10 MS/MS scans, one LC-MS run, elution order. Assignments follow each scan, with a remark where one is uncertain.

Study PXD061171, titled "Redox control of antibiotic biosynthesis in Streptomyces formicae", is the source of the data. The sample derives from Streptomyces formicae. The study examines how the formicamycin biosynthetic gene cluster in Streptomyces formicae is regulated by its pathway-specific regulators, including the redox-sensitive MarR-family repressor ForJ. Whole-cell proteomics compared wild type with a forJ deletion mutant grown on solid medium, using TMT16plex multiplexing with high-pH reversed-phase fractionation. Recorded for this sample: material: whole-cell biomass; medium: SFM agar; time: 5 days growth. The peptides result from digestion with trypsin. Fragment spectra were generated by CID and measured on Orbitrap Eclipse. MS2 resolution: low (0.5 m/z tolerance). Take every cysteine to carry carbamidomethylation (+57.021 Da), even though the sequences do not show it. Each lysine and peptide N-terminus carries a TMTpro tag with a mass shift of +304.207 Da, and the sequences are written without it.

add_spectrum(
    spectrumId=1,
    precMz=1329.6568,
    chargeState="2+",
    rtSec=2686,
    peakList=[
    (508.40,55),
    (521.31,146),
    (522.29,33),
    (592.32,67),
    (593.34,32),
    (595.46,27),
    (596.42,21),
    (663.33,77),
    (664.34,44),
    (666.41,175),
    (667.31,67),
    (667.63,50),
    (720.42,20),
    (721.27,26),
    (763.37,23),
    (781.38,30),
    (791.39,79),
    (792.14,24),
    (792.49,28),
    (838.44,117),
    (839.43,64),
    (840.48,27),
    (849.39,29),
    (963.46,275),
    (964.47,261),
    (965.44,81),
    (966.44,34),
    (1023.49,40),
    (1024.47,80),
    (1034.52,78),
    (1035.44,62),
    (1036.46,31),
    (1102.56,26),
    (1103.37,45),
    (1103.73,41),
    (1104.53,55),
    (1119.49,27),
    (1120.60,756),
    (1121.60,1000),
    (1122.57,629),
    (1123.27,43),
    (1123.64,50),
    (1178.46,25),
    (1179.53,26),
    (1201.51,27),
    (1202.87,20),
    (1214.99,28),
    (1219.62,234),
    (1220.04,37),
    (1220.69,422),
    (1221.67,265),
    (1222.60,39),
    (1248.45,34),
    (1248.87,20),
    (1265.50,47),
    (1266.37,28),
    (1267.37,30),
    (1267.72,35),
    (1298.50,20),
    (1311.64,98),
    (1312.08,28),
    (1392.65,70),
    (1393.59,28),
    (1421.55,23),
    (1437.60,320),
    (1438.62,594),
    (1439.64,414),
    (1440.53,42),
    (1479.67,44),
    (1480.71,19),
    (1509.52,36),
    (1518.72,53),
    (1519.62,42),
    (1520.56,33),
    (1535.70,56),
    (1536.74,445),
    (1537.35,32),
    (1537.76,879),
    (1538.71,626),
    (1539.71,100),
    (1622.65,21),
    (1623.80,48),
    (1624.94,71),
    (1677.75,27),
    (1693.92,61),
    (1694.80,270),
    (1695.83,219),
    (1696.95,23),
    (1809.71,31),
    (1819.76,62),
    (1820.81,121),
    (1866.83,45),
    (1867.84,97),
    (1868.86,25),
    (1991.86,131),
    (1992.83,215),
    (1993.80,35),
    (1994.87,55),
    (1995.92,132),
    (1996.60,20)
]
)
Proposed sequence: TDAAGAGDASGSGDVPGQGDASGK as its M+2 isotope [firm, 98%]
Organism: Streptomyces formicae
Neutral mass: 2657.299 Da (M+2 peak)
Labelled peaks: 1121.60 is b10 | 1120.60 is y9 | 1122.57 is b10 isotope | 1536.74 is b15 | 1437.60 is b14 | 963.46 is b8 | 1219.62 is y10 | 666.41 is y4 | 521.31 is b2 | 838.44 is y6 | 791.39 is b6 | 1034.52 is b9 | 663.33 is b4 | 667.31 is y4 isotope | 592.32 is b3 | 839.43 is y6 isotope | 1035.44 is b9 isotope | 1693.92 is y16 | 1535.70 is y14 | 508.40 is y2 | 1265.50 is b12 | 664.34 is b4 isotope | 1023.49 is y8 | 522.29 is b2 isotope | 593.34 is b3 isotope | 781.38 is y5 | 1266.37 is b12 isotope | 595.46 is y3 | 1102.56 is y9-H2O | 1178.46 is b11 | 720.42 is b5

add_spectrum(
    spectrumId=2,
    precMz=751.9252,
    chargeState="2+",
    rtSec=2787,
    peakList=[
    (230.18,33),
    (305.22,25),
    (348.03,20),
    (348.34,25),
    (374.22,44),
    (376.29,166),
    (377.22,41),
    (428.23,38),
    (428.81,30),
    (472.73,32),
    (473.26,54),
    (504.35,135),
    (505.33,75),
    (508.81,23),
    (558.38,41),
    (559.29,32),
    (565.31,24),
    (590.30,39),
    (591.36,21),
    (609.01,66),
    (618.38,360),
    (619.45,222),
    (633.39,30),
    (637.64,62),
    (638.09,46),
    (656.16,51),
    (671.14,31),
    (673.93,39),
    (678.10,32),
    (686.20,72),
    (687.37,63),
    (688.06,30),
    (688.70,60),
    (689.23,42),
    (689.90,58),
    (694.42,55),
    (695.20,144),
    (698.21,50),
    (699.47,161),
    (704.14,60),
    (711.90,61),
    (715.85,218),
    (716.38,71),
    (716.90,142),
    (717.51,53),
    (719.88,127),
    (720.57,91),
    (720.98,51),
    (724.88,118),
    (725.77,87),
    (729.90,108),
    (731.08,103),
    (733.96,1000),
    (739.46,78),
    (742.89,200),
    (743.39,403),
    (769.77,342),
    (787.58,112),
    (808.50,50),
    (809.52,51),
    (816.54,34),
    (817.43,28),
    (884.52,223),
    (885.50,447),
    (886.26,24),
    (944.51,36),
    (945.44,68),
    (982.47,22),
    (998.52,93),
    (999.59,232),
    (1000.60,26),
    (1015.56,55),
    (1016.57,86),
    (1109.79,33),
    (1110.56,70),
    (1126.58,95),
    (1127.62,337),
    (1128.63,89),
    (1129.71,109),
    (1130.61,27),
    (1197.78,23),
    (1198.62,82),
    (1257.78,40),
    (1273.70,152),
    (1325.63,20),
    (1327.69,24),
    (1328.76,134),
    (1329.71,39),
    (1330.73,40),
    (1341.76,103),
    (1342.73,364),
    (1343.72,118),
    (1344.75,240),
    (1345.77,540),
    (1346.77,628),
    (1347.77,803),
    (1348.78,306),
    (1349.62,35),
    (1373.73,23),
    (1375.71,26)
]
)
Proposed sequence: AQN[+0.9840]PTGAAIGAAR [tentative, 50%]; else AQNPTGAAIGAAR as its M+1 isotope [speculative, 35%]
Organism: Streptomyces formicae
Neutral mass: 1501.836 Da
Labelled peaks (top candidate): 743.39 is parent-H2O(2+) | 1127.62 is y12 | 999.59 is y11 | 884.52 is y10 | 376.29 is b1 | 699.47 is b4-NH3 | 504.35 is b2 | 1328.76 is b12 | 787.58 is y9 | 1129.71 is b9 | 998.52 is b8-H2O | 1128.63 is y12 isotope | 1016.57 is b8 | 716.38 is b4 | 1110.56 is y12-NH3 | 945.44 is b7 | 374.22 is y4 | 377.22 is b1 isotope | 558.38 is y6 | 1257.78 is b11 | 1329.71 is b12 isotope | 817.43 is b5 | 1130.61 is b9 isotope | 1000.60 is y11 isotope | 348.34 is a1

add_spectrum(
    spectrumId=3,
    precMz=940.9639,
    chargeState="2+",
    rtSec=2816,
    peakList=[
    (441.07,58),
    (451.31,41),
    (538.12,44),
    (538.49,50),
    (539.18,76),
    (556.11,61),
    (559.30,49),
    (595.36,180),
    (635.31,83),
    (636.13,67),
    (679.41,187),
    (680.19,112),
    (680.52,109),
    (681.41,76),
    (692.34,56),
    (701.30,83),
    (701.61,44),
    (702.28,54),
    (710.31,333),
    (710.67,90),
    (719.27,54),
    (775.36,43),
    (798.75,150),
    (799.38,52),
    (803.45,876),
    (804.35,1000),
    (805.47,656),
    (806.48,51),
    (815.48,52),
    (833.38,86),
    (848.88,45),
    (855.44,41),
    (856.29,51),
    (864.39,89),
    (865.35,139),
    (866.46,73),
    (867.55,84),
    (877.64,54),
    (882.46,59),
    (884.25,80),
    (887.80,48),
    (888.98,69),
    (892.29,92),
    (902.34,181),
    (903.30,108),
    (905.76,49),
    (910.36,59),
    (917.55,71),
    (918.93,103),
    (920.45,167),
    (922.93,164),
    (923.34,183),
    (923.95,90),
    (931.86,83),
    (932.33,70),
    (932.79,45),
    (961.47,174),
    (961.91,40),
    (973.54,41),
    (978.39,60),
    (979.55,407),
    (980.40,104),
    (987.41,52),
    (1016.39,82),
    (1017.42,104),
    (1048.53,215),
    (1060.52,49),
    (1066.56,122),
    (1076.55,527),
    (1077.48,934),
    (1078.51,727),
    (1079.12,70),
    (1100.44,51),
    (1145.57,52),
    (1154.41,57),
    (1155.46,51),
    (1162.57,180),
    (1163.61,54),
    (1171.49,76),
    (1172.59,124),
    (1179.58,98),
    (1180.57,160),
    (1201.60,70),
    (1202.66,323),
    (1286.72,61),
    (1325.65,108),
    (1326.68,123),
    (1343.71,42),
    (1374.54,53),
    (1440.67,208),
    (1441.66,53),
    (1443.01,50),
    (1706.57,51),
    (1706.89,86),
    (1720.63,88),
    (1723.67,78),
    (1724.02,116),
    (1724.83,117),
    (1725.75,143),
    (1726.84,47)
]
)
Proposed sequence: TTGDGGAPDPAPYAER as its M+2 isotope [tentative, 40%]; else other [tentative, 60%]
Neutral mass: 1879.913 Da (M+2 peak)
Labelled peaks: 803.45 is y7 | 1076.55 is b9 | 1048.53 is a9 | 679.41 is b4 | 961.47 is b8 | 864.39 is b7 | 635.31 is y5 | 1145.57 is a10 | 538.49 is y4 | 775.36 is b6-H2O

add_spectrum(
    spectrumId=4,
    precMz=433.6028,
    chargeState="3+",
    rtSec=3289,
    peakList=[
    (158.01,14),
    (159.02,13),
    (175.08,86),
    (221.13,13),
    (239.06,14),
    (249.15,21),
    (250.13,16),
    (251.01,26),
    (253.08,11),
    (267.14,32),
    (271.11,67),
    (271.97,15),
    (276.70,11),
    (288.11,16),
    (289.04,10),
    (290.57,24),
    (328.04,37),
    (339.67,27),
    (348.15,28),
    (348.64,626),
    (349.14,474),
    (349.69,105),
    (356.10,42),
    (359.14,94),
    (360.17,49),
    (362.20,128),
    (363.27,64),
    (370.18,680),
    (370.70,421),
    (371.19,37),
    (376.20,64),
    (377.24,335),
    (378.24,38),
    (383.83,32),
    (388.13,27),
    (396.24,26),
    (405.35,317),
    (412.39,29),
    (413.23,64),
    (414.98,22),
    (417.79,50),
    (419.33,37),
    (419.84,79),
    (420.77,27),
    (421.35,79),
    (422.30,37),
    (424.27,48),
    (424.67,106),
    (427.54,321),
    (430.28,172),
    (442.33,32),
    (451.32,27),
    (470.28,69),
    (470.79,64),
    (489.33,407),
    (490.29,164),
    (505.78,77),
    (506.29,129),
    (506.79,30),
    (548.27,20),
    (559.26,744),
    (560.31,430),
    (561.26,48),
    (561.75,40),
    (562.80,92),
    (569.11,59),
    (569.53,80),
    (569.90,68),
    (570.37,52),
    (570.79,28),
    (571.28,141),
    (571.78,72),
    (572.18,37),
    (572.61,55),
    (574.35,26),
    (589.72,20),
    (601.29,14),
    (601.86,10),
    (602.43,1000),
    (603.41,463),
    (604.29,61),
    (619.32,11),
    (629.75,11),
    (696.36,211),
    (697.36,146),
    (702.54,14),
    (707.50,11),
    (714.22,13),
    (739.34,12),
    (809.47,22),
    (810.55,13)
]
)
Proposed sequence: AIIHEAALR as its M+1 isotope [firm, 99%]
Neutral mass: 1297.787 Da (M+1 peak)
Labelled peaks: 602.43 is b3 | 559.26 is y5 | 370.18 is b4(2+) | 348.64 is y6(2+) | 603.41 is b3 isotope | 489.33 is b2 | 427.54 is parent-H2O(3+) | 405.35 is y7(2+) | 696.36 is y6 | 430.28 is y4 | 490.29 is b2 isotope | 506.29 is b7(2+) | 359.14 is y3 | 562.80 is b8(2+) | 175.08 is y1 | 470.28 is b6(2+) | 376.20 is b1 | 809.47 is y7 | 810.55 is y7 isotope

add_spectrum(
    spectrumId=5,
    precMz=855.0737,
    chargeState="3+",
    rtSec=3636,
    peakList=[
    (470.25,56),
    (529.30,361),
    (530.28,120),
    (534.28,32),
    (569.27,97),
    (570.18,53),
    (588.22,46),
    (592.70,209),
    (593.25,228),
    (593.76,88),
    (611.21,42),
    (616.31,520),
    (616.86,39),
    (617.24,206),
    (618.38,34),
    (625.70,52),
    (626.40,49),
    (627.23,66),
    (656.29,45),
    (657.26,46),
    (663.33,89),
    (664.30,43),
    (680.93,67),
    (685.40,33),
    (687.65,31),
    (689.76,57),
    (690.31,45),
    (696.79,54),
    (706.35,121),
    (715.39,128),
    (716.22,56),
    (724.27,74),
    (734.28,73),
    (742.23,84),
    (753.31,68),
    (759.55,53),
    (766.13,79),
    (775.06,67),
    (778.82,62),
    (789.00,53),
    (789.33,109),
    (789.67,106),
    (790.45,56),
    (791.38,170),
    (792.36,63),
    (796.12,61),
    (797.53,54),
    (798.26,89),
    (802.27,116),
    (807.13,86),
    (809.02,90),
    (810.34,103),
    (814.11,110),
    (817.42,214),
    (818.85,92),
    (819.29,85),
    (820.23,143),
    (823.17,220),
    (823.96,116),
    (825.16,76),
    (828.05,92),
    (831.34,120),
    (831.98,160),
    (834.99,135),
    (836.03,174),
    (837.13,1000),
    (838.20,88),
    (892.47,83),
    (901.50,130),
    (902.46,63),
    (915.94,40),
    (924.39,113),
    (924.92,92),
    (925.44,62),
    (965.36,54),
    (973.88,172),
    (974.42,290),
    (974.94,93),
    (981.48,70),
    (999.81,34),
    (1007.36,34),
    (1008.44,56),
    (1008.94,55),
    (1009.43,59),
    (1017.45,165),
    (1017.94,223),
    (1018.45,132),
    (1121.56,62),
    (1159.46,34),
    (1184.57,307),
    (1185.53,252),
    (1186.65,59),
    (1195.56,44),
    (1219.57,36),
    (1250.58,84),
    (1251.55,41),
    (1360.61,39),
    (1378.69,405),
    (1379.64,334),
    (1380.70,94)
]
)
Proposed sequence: GTAEQTGGDEQPWGEVSPDAAR as its M+1 isotope [firm, 99%]
Organism: Streptomyces formicae
Neutral mass: 2562.199 Da (M+1 peak)
Labelled peaks: 616.31 is y6 | 1378.69 is b11 | 529.30 is y5 | 1379.64 is b11 isotope | 1184.57 is y11 | 974.42 is b16(2+) | 1185.53 is y11 isotope | 592.70 is y11(2+) | 836.03 is y16(2+) | 791.38 is b5 | 1017.45 is b17(2+) | 901.50 is y9 | 715.39 is y7 | 831.34 is b13(2+) | 530.28 is y5 isotope | 924.39 is b15(2+) | 663.33 is b4 | 1250.58 is b10 | 892.47 is b6 | 792.36 is b5 isotope | 902.46 is y9 isotope | 778.82 is y14(2+) | 1121.56 is b9 | 716.22 is y7 isotope | 664.30 is b4 isotope | 1251.55 is b10 isotope | 1360.61 is b11-H2O | 534.28 is b3

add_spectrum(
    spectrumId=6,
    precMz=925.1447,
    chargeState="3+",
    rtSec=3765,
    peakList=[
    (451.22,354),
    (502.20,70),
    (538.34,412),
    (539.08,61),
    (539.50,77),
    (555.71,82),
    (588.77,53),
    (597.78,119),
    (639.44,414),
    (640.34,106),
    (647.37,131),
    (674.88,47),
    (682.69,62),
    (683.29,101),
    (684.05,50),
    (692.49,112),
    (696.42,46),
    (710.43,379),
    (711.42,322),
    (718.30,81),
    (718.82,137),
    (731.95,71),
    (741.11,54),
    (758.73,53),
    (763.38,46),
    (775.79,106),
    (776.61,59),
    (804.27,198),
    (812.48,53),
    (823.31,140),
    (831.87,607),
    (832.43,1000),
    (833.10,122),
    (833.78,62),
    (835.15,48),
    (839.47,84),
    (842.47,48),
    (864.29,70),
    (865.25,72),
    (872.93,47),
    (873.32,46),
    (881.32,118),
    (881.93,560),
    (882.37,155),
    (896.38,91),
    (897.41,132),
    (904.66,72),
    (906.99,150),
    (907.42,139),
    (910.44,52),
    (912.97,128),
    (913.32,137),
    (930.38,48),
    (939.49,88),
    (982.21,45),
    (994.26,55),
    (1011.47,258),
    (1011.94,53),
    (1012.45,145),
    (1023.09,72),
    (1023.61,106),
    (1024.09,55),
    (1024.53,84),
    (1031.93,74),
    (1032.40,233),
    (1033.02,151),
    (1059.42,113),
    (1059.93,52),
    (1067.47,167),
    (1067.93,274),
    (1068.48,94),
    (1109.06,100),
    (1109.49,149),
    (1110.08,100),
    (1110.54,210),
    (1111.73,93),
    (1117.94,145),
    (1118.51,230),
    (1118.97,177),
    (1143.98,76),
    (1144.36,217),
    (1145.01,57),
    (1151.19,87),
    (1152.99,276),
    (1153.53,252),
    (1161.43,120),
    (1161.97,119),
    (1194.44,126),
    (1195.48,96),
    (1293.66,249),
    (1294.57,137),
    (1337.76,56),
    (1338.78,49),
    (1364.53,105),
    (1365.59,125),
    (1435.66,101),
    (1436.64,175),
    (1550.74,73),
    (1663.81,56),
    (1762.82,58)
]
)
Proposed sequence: ASGENTGSGEVAAN[+0.9840]LVDGEATSK [tentative, 50%]; else ASGENTGSGEVAANLVDGEATSK as its M+1 isotope [speculative, 35%]; else ASGEN[+0.9840]TGSGEVAANLVDGEATSK [speculative, 5%]
Organism: Streptomyces formicae
Neutral mass: 2772.412 Da
Labelled peaks (top candidate): 832.43 is b15(2+) | 881.93 is b16(2+) | 639.44 is y3 | 538.34 is y2 | 710.43 is y4 | 451.22 is y1 | 1152.99 is b22-H2O(2+) | 1067.93 is b20(2+) | 1011.47 is y7 | 1293.66 is b11 | 1032.40 is b19(2+) | 1118.51 is b21(2+) or y20-H2O(2+) | 1110.54 is y8 | 1109.49 is b21-H2O(2+) | 718.82 is b13(2+) | 1294.57 is b11 isotope | 647.37 is b11(2+) | 1194.44 is b10 | 1161.97 is b22(2+) | 692.49 is y4-H2O | 1023.61 is b19-H2O(2+) | 775.79 is b14(2+) | 640.34 is y3 isotope | 1364.53 is b12 | 1435.66 is b13 | 683.29 is b12(2+) | 1195.48 is b10 isotope | 1111.73 is y8 isotope | 896.38 is y6 | 939.49 is b17(2+) | 839.47 is y5 | 1550.74 is b14 | 731.95 is y12-H2O(2+) | 864.29 is b6 | 502.20 is b3-H2O | 1762.82 is b16 | 1663.81 is b15 | 741.11 is y12(2+) | 872.93 is b16-H2O(2+) | 696.42 is y11-H2O(2+) | 763.38 is b5

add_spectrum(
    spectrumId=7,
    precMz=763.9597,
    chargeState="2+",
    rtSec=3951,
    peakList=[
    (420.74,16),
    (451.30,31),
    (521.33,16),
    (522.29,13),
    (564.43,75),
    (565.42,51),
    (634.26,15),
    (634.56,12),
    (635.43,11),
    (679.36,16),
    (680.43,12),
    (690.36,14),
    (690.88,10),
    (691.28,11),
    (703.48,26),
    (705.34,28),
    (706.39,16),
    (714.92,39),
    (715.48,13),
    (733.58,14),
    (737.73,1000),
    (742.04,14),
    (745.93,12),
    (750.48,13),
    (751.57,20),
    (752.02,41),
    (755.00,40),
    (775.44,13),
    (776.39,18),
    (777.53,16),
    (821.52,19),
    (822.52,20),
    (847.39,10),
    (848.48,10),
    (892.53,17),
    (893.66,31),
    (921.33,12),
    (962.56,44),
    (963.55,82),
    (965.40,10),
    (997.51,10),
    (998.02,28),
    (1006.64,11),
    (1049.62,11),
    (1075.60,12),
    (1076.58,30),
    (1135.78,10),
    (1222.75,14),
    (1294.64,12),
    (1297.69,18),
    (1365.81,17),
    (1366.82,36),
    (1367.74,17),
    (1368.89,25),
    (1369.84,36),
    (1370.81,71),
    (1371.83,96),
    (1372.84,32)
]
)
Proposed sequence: SELAAADLK as its M+1 isotope [good, 90%]
Organism: Streptomyces formicae
Neutral mass: 1525.905 Da (M+1 peak)
Labelled peaks: 564.43 is y2 | 962.56 is b7 | 451.30 is y1 | 705.34 is b4 | 706.39 is b4 isotope

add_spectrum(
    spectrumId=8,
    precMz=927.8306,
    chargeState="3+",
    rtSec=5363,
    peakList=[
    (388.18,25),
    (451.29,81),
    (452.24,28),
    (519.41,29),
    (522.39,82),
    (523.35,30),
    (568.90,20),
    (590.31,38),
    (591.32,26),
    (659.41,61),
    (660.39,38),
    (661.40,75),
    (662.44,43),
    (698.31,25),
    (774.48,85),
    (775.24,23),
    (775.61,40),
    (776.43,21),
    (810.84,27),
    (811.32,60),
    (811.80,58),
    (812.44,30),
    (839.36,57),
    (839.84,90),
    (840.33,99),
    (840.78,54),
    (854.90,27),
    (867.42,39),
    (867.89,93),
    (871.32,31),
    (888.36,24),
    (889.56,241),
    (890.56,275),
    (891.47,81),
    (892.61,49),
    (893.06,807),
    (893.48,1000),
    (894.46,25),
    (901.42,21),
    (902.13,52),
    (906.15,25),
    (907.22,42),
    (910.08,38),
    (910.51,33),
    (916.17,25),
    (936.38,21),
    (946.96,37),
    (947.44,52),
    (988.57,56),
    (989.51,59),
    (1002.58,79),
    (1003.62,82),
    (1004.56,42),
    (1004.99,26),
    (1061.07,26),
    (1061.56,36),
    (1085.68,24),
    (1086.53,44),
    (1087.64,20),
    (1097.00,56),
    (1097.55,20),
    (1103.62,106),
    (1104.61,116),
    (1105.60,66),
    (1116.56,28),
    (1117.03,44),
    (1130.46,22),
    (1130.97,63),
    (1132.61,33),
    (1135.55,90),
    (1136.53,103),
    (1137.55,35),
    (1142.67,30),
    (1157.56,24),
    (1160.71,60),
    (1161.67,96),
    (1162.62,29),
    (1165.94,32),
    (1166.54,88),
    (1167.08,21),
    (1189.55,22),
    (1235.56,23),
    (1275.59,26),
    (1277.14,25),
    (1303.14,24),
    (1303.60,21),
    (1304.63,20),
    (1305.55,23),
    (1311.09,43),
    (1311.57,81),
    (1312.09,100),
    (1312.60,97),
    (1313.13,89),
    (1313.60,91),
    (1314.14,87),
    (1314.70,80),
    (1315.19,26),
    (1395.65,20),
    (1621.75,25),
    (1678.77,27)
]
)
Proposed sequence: TLAALDLTGPECVFVDDHAK as its M+1 isotope [firm, 99%]
Organism: Streptomyces formicae
Neutral mass: 2780.470 Da (M+1 peak)
Labelled peaks: 889.56 is b6 or y5 | 1103.62 is b8 | 1135.55 is y7 | 839.84 is y12(2+) | 774.48 is y4 or b5 | 522.39 is y2 | 451.29 is y1 | 1002.58 is b7 | 661.40 is b4 | 659.41 is y3 | 1160.71 is b9 | 988.57 is y6 | 590.31 is b3 | 1061.56 is b17(2+) | 523.35 is y2 isotope | 1142.67 is b9-H2O | 519.41 is b2 | 452.24 is y1 isotope | 1085.68 is b8-H2O

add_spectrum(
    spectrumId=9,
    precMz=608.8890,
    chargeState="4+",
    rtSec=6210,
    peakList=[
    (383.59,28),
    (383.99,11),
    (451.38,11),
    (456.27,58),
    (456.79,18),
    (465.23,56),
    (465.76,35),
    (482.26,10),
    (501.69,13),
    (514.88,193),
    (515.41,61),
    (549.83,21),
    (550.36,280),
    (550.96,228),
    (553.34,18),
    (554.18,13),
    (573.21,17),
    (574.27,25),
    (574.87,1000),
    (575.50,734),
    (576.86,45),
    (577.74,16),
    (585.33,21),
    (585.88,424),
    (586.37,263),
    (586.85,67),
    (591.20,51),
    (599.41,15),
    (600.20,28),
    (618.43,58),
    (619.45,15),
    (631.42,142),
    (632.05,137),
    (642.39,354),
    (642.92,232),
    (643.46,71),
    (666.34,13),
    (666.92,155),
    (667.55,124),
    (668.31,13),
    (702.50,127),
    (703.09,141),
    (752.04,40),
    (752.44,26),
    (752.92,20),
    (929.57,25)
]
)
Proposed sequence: SLIPTLVAALPPVLPGHK as its M+1 isotope [firm, 99%]
Organism: Streptomyces formicae
Neutral mass: 2431.527 Da (M+1 peak)
Labelled peaks: 574.87 is y8(2+) | 585.88 is b9(2+) | 642.39 is b10(2+) | 550.36 is b8(2+) | 514.88 is b7(2+) | 666.92 is y10(2+) | 631.42 is y9(2+) | 702.50 is y11(2+) | 618.43 is b3 | 576.86 is b9-H2O(2+) | 752.04 is y12(2+) | 929.57 is b6 | 619.45 is b3 isotope

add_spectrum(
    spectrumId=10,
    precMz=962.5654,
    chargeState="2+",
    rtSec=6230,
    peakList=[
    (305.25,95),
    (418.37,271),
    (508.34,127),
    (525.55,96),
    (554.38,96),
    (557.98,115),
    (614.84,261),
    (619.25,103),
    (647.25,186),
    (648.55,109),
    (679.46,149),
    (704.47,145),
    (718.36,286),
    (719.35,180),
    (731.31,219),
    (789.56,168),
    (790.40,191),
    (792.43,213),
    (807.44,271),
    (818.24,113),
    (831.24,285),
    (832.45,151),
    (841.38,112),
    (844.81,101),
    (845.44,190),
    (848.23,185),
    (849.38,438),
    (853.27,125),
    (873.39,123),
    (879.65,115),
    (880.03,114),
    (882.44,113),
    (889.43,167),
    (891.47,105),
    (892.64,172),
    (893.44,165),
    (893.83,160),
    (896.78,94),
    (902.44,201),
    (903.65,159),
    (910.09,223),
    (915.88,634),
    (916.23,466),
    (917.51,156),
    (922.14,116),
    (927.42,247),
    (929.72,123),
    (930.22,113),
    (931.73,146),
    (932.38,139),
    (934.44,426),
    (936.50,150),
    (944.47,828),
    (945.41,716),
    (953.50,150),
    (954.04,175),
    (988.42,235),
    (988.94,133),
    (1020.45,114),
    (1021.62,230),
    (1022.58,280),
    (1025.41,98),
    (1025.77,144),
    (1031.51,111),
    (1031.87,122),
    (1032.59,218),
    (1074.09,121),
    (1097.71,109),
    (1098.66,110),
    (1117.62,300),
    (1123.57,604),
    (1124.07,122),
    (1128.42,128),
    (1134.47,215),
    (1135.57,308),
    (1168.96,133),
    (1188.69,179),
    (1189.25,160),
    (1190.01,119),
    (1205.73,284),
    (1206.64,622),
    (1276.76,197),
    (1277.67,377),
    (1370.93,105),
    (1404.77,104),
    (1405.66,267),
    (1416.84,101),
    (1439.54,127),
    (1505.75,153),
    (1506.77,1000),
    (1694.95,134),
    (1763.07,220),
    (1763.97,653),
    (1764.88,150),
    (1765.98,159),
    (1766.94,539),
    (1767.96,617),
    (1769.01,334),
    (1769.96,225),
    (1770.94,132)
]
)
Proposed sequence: LTQAALETLAVVAYR as its M+1 isotope [fair, 75%]; else other [speculative, 25%]
Neutral mass: 1923.116 Da (M+1 peak)
Labelled peaks: 1117.62 is y10-NH3 | 718.36 is b4 | 1205.73 is y11 | 418.37 is b1 | 1021.62 is y9 | 902.44 is b6 | 1276.76 is y12 | 647.25 is b3 | 1188.69 is y11-NH3 | 892.64 is y8 | 789.56 is b5 | 1505.75 is y14 | 508.34 is y4 | 1031.51 is b7 | 1404.77 is y13